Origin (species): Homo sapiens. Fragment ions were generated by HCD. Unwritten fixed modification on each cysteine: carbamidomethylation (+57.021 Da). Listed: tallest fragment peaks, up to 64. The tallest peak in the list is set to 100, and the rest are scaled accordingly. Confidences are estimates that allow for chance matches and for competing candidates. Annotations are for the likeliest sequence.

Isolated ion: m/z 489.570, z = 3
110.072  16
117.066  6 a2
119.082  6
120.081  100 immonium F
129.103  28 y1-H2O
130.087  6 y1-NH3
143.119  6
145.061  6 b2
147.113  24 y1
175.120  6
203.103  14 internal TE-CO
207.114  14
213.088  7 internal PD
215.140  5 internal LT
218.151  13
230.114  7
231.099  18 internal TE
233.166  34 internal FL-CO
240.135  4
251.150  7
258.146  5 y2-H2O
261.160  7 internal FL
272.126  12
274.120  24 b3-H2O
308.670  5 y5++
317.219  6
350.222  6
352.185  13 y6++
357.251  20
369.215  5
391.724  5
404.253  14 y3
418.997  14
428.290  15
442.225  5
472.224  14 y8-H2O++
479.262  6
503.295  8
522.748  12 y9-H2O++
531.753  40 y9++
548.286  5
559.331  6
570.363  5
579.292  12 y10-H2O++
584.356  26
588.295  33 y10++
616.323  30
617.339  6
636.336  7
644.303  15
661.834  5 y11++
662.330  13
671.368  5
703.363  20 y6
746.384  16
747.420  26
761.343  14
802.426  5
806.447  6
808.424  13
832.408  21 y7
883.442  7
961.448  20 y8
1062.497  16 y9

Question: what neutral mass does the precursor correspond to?
Result 1465.688 Da; calc: (m/z − 1.00728) × 3.

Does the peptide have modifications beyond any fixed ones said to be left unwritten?
No.

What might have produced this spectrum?
GSFLTEESPDKEK - 90%

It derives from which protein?
Rho guanine nucleotide exchange factor 35 (ARHGEF35, A5YM69), residues 467 to 479.

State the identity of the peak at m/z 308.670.
m/z 308.670 is labelled y5++, which refers to the last 5 residues (PDKEK), charge 2+.

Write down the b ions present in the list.
b2.